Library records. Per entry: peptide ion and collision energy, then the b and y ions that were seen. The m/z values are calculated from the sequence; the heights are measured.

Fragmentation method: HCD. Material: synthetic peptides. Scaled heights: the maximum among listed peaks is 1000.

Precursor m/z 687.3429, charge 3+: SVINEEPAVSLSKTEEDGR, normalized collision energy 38
175.1190 = 300 "y1"; 187.1077 = 700 "b2";
232.1404 = 940 "y2"; 300.1918 = 40 "b3";
347.1674 = 140 "y3"; 476.2100 = 120 "y4";
561.2753 = 180 "y10++"; 605.2526 = 160 "y5";
610.8095 = 120 "y11++"; 646.3281 = 120 "y12++";
694.8544 = 510 "y13++"; 706.3002 = 440 "y6";
834.3952 = 300 "y7"; 921.4272 = 710 "y8";
1034.5112 = 300 "y9"; 1121.5433 = 1000 "y10";
1220.6117 = 200 "y11"; 1291.6488 = 160 "y12";
1388.7015 = 410 "y13"

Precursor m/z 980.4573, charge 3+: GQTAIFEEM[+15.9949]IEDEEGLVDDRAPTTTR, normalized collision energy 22
186.0873 = 147 "b2"; 287.1350 = 118 "b3";
358.1721 = 206 "b4"; 471.2562 = 294 "b5";
516.7571 = 59 "y9++"; 566.2913 = 59 "y10++";
618.3246 = 88 "b6"; 651.3441 = 59 "y12++";
715.8654 = 29 "y13++"; 747.3672 = 59 "b7";
780.3867 = 29 "y14++"; 837.9001 = 59 "y15++";
876.4098 = 29 "b8"; 902.4214 = 147 "y16++";
958.9634 = 88 "y17++"; 1032.4811 = 147 "y18++";
1097.0024 = 235 "y19++"; 1161.5237 = 294 "y20++";
1235.0580 = 1000 "y21++"; 1291.6000 = 353 "y22++";
1327.1185 = 118 "y23++"; 1377.6423 = 147 "y24++"

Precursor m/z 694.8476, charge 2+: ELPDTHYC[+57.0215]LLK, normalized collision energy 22
147.1128 = 40 "y1"; 243.1339 = 50 "b2";
260.1969 = 20 "y2"; 467.7444 = 30 "y7++";
533.3116 = 20 "y4"; 573.7842 = 1000 "y9++";
630.3263 = 40 "y10++"; 696.3749 = 30 "y5";
833.4338 = 20 "y6"; 934.4815 = 20 "y7";
1129.4983 = 20 "b9"; 1146.5612 = 170 "y9";
1242.5823 = 20 "b10"

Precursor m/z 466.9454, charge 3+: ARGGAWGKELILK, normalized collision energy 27
147.1128 = 720 "y1"; 228.1455 = 30 "b2";
260.1969 = 370 "y2"; 300.1561 = 60 "b6++";
328.6668 = 40 "b7++"; 342.1884 = 20 "b4";
372.2549 = 120 "y6++"; 373.2809 = 80 "y3";
392.7143 = 60 "b8++"; 400.7657 = 220 "y7++";
413.2256 = 550 "b5"; 457.2356 = 420 "b9++";
486.3650 = 140 "y4"; 493.8053 = 80 "y8++";
513.7776 = 1000 "b10++"; 570.3196 = 1000 "b11++";
586.3453 = 80 "y11++"; 599.3049 = 520 "b6";
615.4076 = 400 "y5"; 626.8617 = 310 "b12++";
656.3263 = 510 "b7"; 743.5026 = 110 "y6";
784.4213 = 130 "b8"; 800.5240 = 270 "y7";
913.4639 = 80 "b9"; 986.6033 = 20 "y8";
1026.5480 = 70 "b10"; 1139.6320 = 20 "b11"

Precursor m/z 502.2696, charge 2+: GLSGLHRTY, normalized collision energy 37
171.1128 = 290 "b2"; 182.0812 = 60 "y1";
258.1448 = 40 "b3"; 283.1288 = 40 "y2";
288.6481 = 230 "y4++"; 315.1663 = 30 "b4";
345.1901 = 60 "y5++"; 361.2088 = 40 "b7++";
373.7008 = 110 "y6++"; 417.2169 = 200 "y7++";
439.2299 = 200 "y3"; 565.3093 = 30 "b6";
576.2889 = 610 "y4"; 689.3729 = 120 "y5";
746.3944 = 370 "y6"; 833.4265 = 1000 "y7"

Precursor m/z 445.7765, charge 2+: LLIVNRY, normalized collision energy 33
182.0812 = 60 "y1"; 227.1754 = 250 "b2";
332.6925 = 10 "y5++"; 338.1823 = 20 "y2";
452.2252 = 140 "y3"; 551.2936 = 490 "y4";
664.3777 = 1000 "y5"; 777.4617 = 200 "y6"